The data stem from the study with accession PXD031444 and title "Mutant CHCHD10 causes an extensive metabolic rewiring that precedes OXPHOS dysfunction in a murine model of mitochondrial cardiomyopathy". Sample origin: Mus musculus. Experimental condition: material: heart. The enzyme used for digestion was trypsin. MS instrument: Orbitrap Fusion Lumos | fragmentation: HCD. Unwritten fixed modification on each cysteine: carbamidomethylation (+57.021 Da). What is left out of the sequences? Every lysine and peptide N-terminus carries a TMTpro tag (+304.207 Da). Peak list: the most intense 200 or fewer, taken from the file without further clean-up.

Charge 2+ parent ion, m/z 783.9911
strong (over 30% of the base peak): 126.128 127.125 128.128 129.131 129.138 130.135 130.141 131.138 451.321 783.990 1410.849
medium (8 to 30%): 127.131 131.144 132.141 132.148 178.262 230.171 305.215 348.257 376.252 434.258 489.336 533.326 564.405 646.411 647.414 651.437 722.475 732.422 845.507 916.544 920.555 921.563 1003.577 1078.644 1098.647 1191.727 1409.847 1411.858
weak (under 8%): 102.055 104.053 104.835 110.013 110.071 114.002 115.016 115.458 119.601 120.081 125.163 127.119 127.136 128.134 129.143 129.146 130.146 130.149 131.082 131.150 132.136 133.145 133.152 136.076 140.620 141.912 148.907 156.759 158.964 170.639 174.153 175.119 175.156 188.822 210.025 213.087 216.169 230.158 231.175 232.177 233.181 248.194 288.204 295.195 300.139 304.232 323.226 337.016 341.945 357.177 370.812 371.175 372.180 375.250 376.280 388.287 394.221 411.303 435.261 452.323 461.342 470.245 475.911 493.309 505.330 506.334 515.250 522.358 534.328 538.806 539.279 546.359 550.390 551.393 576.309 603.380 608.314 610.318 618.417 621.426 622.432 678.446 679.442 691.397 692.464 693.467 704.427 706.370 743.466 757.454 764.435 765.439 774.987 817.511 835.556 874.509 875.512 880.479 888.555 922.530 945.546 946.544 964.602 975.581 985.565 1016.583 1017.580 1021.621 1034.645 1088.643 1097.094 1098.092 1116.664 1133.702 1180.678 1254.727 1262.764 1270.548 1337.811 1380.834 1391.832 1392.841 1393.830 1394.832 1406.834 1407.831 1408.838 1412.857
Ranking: {"AIGGELASIK": 0.99}
Modifications: only the fixed ones | Elemental formula: C58[13C]14H125N13[15N]4O20 | Calculated monoisotopic mass: 1565.9638 Da | Precursor error: +2.5 ppm | Bond coverage: 9 of 9 | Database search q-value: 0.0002 | Protein's organism: Mus musculus | Order not shown by the fragments: none
Labelled peaks: 102.055 E immonium, 126.128 reporter, 127.119 reporter, 127.125 reporter, 127.131 reporter, 127.136 reporter, 128.128 reporter, 128.134 reporter, 129.131 reporter, 129.138 reporter, 129.143 reporter, 130.135 reporter, 130.141 reporter, 130.146 reporter, 131.138 reporter, 131.144 reporter, 131.150 reporter, 132.136 reporter, 132.141 reporter, 132.148 reporter, 133.145 reporter, 133.152 reporter, 305.215 whole tag, 348.257 a1, 357.177 int IGGE, 376.252 b1, 451.321 y1, 452.323 y1 13C, 461.342 a2, 489.336 b2, 546.359 b3, 564.405 y2, 603.380 b4, 651.437 y3, 704.427 a5, 722.475 y4, 732.422 b5, 774.987 prec-H2O(2+), 783.990 prec(2+), 817.511 a6, 835.556 y5, 845.507 b6, 888.555 a7, 916.544 b7, 964.602 y6, 975.581 a8, 985.565 b8-H2O, 1003.577 b8, 1021.621 y7, 1078.644 y8, 1098.647 b9-H2O, 1116.664 b9, 1191.727 y9
Probably co-isolated: EVIPMAAVK, charge 2, m/z 783.48; its peaks: 533.326 b2, 550.390 y2, 621.426 y3, 646.411 b3, 692.464 y4, 743.466 b4, 874.509 b5, 920.555 y6, 945.546 b6, 1016.583 b7